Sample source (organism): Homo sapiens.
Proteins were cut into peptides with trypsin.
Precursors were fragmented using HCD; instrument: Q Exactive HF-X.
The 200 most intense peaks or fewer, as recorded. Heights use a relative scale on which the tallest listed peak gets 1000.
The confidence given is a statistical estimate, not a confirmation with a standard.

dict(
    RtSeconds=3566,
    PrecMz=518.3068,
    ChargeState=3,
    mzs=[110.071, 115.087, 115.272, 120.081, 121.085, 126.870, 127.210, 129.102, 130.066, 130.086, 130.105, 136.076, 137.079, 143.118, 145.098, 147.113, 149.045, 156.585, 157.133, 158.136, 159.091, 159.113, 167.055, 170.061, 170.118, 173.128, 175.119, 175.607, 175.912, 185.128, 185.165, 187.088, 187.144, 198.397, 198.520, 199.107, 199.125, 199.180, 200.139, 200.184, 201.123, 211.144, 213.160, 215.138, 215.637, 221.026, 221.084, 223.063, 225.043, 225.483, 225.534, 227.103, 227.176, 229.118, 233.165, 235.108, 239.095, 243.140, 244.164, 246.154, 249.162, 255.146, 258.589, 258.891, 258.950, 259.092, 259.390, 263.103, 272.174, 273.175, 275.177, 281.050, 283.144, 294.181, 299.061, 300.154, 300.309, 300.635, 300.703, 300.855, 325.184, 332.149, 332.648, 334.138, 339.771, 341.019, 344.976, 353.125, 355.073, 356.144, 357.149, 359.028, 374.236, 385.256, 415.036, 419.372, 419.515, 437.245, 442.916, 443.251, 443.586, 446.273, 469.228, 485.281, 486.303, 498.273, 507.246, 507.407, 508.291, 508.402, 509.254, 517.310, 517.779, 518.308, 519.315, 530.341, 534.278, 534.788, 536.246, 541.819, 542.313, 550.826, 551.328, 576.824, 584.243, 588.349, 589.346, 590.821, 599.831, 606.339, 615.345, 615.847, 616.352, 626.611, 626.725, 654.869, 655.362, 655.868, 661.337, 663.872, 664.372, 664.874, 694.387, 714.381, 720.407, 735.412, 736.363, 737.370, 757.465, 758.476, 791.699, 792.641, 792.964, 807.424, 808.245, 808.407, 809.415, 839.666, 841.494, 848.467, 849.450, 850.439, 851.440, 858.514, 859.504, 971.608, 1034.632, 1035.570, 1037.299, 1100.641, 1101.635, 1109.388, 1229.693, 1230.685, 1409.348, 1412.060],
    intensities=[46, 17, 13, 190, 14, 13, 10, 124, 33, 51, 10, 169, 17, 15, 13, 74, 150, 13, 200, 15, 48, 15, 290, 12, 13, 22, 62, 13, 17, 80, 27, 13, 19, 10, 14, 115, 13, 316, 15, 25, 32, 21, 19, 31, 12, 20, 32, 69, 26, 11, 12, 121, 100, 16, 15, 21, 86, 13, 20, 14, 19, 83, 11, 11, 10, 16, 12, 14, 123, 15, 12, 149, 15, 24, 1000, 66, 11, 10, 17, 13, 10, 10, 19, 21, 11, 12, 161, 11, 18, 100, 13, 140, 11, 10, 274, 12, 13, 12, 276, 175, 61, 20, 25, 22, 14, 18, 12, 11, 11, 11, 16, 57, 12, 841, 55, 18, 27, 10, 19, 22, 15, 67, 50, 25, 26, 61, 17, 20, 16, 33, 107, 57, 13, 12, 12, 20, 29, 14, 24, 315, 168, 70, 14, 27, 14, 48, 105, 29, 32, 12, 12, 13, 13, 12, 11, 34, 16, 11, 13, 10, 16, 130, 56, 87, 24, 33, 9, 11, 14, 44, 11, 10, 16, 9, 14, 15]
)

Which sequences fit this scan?
ILPEEITNLRNLK (0.99)

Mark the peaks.
147.113	y1
374.236	y3
530.341	y4
757.465	y6
858.514	y7
971.608	y8
486.303	y8^2
1100.641	y9
550.826	y9^2
1229.693	y10
615.345	y10^2
663.872	y11^2
442.916	y11^3
720.407	y12^2
227.176	b2
129.102	y1-H2O
130.086	y1-NH3
841.494	y7-NH3
541.819	y9-H2O^2
542.313	y9-NH3^2
606.339	y10-H2O^2
654.869	y11-H2O^2
655.362	y11-NH3^2
199.180	a2
518.308	p^3
356.144	internal PEE
469.228	internal LPEE
485.281	internal TNLR
130.105	y1-H2O M+1
200.184	a2 M+1
357.149	internal PEE M+1
443.251	y11^3 M+1
443.586	y11^3 M+2
551.328	y9^2 M+1
615.847	y10^2 M+1
616.352	y10^2 M+2
655.868	y11-NH3^2 M+1
664.372	y11^2 M+1
664.874	y11^2 M+2